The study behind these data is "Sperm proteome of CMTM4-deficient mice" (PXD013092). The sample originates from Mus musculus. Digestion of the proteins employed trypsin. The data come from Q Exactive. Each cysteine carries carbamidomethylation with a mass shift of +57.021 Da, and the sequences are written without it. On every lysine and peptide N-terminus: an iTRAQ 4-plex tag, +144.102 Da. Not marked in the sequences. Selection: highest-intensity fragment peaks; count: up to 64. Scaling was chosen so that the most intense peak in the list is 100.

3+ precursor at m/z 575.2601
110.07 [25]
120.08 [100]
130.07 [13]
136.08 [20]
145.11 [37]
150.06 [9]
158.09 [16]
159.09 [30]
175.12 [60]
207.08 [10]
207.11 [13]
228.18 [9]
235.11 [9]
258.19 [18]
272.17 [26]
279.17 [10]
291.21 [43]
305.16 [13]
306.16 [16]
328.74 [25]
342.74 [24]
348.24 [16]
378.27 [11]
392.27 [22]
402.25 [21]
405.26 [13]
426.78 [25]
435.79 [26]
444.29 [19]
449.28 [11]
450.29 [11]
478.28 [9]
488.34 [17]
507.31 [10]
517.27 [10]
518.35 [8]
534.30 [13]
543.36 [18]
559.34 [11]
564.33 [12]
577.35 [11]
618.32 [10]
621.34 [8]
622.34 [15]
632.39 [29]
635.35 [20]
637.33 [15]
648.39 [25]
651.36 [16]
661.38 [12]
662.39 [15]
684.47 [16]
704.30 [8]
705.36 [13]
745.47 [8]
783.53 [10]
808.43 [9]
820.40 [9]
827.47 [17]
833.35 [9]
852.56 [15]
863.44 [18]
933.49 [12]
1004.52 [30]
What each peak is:
175.12  y1
402.25  y3
517.27  y4
618.32  y5
705.36  y6
704.30  b4
833.35  b5
158.09  y1-NH3
159.09  immonium W
145.11  whole tag
Peptide: WEDEEWSTDLNR
Probability correct: 99%
Lower-ranked matches: none close
Precursor error: -1.3 ppm
Intensity explained: 18%
Cleavages seen: 7 of 11
Protein's organism: Mus musculus
Neutral mass: 1722.758 Da